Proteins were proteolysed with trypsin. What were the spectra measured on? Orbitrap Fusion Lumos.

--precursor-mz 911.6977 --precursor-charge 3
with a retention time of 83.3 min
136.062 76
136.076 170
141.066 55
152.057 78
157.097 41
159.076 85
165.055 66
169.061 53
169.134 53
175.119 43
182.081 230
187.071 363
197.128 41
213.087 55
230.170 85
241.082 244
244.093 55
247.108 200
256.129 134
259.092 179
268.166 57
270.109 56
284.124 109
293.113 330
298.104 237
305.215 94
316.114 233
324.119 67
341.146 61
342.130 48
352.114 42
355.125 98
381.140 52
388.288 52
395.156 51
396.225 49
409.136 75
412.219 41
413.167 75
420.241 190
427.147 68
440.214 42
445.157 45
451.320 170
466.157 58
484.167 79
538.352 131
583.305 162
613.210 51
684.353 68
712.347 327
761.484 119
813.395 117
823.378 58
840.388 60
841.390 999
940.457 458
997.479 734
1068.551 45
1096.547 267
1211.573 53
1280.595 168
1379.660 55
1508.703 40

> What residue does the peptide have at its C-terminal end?
Residue: tyrosine (Y).

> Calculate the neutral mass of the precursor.
Computed: 2732.071 Da. Method: (m/z − 1.00728) × 3.

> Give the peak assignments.
182.081 y1 +Y; 420.241 b1 +[+304.2071]-D; 583.305 b2 +Y; 712.347 b3 +E; 841.390 b4 +E; 940.457 b5 +V; 997.479 b6 +G; 1096.547 b7 +V; 1211.573 b8 +D; 293.113 y2-H2O; 823.378 b4-H2O; 1280.595 b9-H3PO4; 1379.660 b10-H3PO4; 1508.703 b11-H3PO4; 684.353 a3; 813.395 a4; 1068.551 a7; 157.097 int VG; 159.076 int EG-CO; 169.061 int EG-H2O; 187.071 int EG; 241.082 int EE-H2O; 244.093 int GEG; 259.092 int EE; 298.104 int EGE-H2O; 316.114 int EGE; 445.157 int EGEE; 136.076 immonium Y; 305.215 intact tag

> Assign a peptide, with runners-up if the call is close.
[+304.2071]-DYEEVGVDS[+79.9663]VEGEGEEEGEEY [confident, 99%]

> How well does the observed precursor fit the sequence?
Against the calculated m/z of 911.6976, the error is +0.1 ppm.

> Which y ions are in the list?
y1.

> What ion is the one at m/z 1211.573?
For m/z 1211.573, the assignment is b8: the first 8 residues (DYEEVGVD), charge 1+.